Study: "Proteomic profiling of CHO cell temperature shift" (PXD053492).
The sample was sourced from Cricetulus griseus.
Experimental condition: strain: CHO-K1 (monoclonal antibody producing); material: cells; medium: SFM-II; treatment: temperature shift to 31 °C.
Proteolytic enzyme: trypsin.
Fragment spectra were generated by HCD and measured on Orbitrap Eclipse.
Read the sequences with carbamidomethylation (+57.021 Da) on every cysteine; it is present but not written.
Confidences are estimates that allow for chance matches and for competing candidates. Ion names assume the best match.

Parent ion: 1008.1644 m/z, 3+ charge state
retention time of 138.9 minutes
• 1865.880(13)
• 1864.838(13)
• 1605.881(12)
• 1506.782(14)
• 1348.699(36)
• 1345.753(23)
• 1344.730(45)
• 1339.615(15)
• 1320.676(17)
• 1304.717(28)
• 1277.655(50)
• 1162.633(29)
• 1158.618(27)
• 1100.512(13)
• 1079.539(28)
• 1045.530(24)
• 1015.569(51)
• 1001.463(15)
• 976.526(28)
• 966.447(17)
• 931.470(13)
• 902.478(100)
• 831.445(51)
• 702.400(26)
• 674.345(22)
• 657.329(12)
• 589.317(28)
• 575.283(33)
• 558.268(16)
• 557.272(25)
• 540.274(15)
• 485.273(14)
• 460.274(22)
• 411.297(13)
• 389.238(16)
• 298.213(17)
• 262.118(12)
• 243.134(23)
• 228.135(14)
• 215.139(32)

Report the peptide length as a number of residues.
Number of residues: 28.

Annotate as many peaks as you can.
215.139 [a2]; 228.135 [internal LN]; 243.134 [b2]; 262.118 [internal FN]; 389.238 [y3]; 460.274 [y4]; 557.272 [b5-H2O]; 575.283 [b5]; 589.317 [y5]; 657.329 [b6-NH3]; 674.345 [b6]; 702.400 [y6]; 831.445 [y7]; 902.478 [y8]; 1015.569 [y9]; 1045.530 [b10]; 1158.618 [b11]; 1162.633 [y10]; 1277.655 [y11]; 1348.699 [y12]

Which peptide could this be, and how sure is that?
ELFNAVSGLNISADNEADFLAEIEALEK, very strong

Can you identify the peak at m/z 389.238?
The peak at m/z 389.238 belongs to y3, i.e. the last 3 residues (LEK), charge 1+.

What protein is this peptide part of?
Serine/threonine-protein kinase RIO3 (Riok3, A0A3L7I1R2), residues 463 to 490 (other genes whose proteins hold it: 1).